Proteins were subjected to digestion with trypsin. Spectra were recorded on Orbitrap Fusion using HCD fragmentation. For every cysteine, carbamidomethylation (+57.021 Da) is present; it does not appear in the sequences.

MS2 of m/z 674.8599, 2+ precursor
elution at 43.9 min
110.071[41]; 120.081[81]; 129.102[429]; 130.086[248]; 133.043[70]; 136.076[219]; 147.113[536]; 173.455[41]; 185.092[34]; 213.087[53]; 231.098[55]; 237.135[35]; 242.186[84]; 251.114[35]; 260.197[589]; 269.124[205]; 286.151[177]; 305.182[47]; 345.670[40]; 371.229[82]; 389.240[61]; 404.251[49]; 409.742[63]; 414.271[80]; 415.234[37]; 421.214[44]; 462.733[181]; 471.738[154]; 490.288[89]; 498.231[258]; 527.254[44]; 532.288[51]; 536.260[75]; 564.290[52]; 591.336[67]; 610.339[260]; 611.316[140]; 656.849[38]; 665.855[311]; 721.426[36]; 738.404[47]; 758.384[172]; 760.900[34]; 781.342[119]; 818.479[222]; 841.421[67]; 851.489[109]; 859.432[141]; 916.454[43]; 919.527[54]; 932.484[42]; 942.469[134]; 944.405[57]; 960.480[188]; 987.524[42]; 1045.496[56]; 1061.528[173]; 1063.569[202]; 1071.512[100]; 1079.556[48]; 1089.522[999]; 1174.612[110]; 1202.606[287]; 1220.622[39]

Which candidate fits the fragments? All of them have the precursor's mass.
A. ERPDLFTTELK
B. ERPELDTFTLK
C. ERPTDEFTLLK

ERPDLFTTELK, option A.

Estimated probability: 99%
Fragment matches: {"y1": 147.113, "y2": 260.197, "y3": 389.240, "y4": 490.288, "y5": 591.336, "y6": 738.404, "y7": 851.489, "y9": 1063.569, "y9++": 532.288, "y10++": 610.339, "b2": 286.151, "b4": 498.231, "b5": 611.316, "b6": 758.384, "b7": 859.432, "b8": 960.480, "b9": 1089.522, "b10": 1202.606, "y1-H2O": 129.102, "y1-NH3": 130.086, "y2-H2O": 242.186, "y3-H2O": 371.229, "b2-NH3": 269.124, "b7-H2O": 841.421, "b7-H2O++": 421.214, "b8-H2O": 942.469, "b8-H2O++": 471.738, "b9-H2O": 1071.512, "b9-H2O++": 536.260, "a8": 932.484, "a9": 1061.528, "a10": 1174.612, "parent-H2O++": 665.855, "int PD-CO": 185.092, "int PD": 213.087, "int TE": 231.098, "Imm-F": 120.081}